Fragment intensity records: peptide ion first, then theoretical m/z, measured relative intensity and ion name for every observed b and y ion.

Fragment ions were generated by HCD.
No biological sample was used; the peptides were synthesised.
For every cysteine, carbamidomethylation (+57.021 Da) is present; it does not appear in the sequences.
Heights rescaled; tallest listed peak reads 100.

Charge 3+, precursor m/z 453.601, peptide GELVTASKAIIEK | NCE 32
147.113|29 y1
187.071|61 b2
276.155|20 y2
300.155|15 b3
389.239|15 y3
394.747|15 y7^2
430.266|22 y8^2
480.790|100 y9^2
485.782|2 b10^2
502.324|11 y4
530.324|43 y10^2
573.361|32 y5
586.866|20 y11^2
701.456|12 y6
788.488|45 y7
859.525|35 y8
960.572|68 y9
970.557|2 b10
1059.641|2 y10

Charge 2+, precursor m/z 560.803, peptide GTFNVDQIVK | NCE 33
147.113|43 y1
159.076|21 b2
246.181|37 y2
306.145|2 b3
351.213|1 y6^2
359.265|18 y3
408.235|1 y7^2
420.188|6 b4
481.769|4 y8^2
487.324|29 y4
519.256|6 b5
602.351|98 y5
701.419|78 y6
762.342|1 b7
815.462|100 y7
875.426|1 b8
962.531|37 y8
974.494|1 b9

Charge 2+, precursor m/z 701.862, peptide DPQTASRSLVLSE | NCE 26
148.060|22 y1
213.087|8 b2
235.092|100 y2
341.146|9 b3
348.177|33 y3
378.685|1 b7^2
422.201|8 b8^2
442.193|12 b4
447.245|6 y4
478.743|22 b9^2
513.230|4 b5
528.278|51 b10^2
560.329|1 y5
584.820|25 b11^2
595.822|1 y11^2
600.262|1 b6
628.336|14 b12^2
644.349|7 y12^2
647.361|1 y6
756.363|4 b7
803.462|3 y7
843.396|6 b8
890.494|15 y8
956.480|32 b9
961.531|18 y9
1055.548|72 b10
1062.579|21 y10
1168.632|34 b11
1190.638|5 y11
1255.664|2 b12

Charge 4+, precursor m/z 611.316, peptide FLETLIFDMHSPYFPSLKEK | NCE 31
147.113|13 y1
261.160|62 b2
276.155|14 y2
351.213|43 y6^2
390.202|12 b3
404.250|21 y3
424.747|5 y7^2
491.250|8 b4
517.334|10 y4
598.322|3 y10^2
604.366|25 y5
666.851|9 y11^2
701.419|100 y6
717.418|7 b6
789.885|11 y13^2
848.488|15 y7
863.419|39 y14^2
919.945|22 b15^2
919.961|22 y15^2
976.503|9 y16^2
1011.551|5 y8
1108.604|37 y9
1195.636|15 y10

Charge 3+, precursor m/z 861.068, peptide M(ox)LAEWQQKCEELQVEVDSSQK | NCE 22
147.113|5 y1
261.127|29 b2
332.164|25 b3
332.169|25 y6^2
449.235|21 y4
461.206|16 b4
510.254|5 y9^2
564.262|22 y5
566.796|5 y10^2
647.286|12 b5
660.789|18 b10^2
663.331|30 y6
725.310|64 b11^2
775.344|17 b6
781.853|46 b12^2
792.373|89 y7
839.901|14 y14^2
845.882|66 b13^2
891.442|100 y8
895.416|46 b14^2
903.403|18 b7
903.931|9 y15^2
959.937|19 b15^2
967.960|16 y16^2
1009.471|8 b16^2
1019.500|48 y9
1061.000|27 y17^2
1125.521|36 y18^2
1132.584|19 y10
1161.039|43 y19^2
1191.529|6 b9
1261.627|8 y11
1390.670|7 y12
1449.614|12 b11
1550.700|5 y13
1562.698|9 b12

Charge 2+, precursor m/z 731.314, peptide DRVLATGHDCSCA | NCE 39
250.086|28 y2
272.135|16 b2
337.118|6 y3
371.204|7 b3
425.730|41 b8^2
483.244|100 b9^2
484.288|15 b4
497.148|3 y4
555.325|19 b5
563.259|19 b10^2
606.775|7 b11^2
656.373|16 b6
686.790|1 b12^2
713.394|73 b7
749.234|5 y6
806.256|4 y7
850.453|20 b8
907.303|3 y8
965.480|24 b9
978.340|2 y9
1091.424|1 y10
1125.511|2 b10

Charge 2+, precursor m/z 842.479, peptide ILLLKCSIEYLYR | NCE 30
175.119|10 y1
227.175|70 b2
338.182|5 y2
340.259|63 b3
451.266|4 y3
453.344|8 b4
581.438|2 b5
614.330|13 y4
616.311|32 y9^2
672.853|20 y10^2
729.395|33 y11^2
741.469|7 b6
743.372|11 y5
785.937|19 y12^2
828.501|1 b7
856.456|9 y6
941.585|1 b8
943.488|32 y7
1070.628|2 b9
1103.519|100 y8
1231.614|63 y9
1233.691|1 b10
1344.698|27 y10
1457.782|14 y11

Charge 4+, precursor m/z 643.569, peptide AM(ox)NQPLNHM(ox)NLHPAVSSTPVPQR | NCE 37
175.119|17 y1
200.619|6 y3^2
219.080|16 b2
298.679|7 y5^2
303.178|4 y2
333.123|5 b3
349.203|1 y6^2
400.230|100 y3
461.181|7 b4
499.299|10 y4
534.582|1 b14^3
569.814|2 y11^2
596.352|81 y5
634.320|1 y17^3
671.318|4 b6
697.399|5 y6
717.324|5 b12^2
765.851|1 b13^2
784.431|7 y7
801.369|3 b14^2
850.903|2 b15^2
871.463|15 y8
894.419|2 b16^2
970.532|9 y9
1041.569|3 y10
1056.044|1 y19^2
1138.621|12 y11
1275.680|2 y12
1296.582|1 b11
1433.641|2 b12

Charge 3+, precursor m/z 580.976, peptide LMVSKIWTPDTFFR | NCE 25
175.119|1 y1
245.132|36 b2
285.655|1 y4^2
322.187|1 y2
344.200|3 b3
391.695|51 y6^2
429.749|1 b7^2
431.232|2 b4
442.219|6 y7^2
469.256|2 y3
480.273|6 b8^2
528.799|1 b9^2
535.259|1 y8^2
559.327|3 b5
570.303|11 y4
591.801|1 y9^2
636.836|1 b11^2
655.848|7 y10^2
672.411|3 b6
685.330|7 y5
699.364|25 y11^2
748.898|100 y12^2
782.383|57 y6
814.419|27 y13^2
858.491|4 b7
883.431|12 y7
959.538|9 b8
1069.510|17 y8
1171.618|1 b10
1182.594|7 y9
1397.721|1 y11

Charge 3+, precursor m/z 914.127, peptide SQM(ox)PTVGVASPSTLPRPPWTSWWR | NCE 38
175.119|66 y1
216.098|96 b2
363.133|28 b3
547.278|9 y3
558.275|7 y8^2
684.852|8 y10^2
883.960|27 y14^2
927.476|22 y15^2
962.995|31 y16^2
1012.529|12 y17^2
1041.039|83 y18^2
1090.574|26 y19^2
1115.542|36 y8
1189.624|100 y21^2

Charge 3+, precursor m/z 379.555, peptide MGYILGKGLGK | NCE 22
147.113|1 y1
189.069|3 b2
204.134|2 y2
251.671|1 y5^2
280.182|1 y6^2
317.218|1 y3
336.724|4 y7^2
352.133|2 b3
393.266|12 y8^2
465.217|1 b4
474.797|9 y9^2
502.335|1 y5
503.308|100 y10^2
559.356|17 y6
578.301|1 b5
672.440|20 y7
785.524|6 y8
820.439|1 b8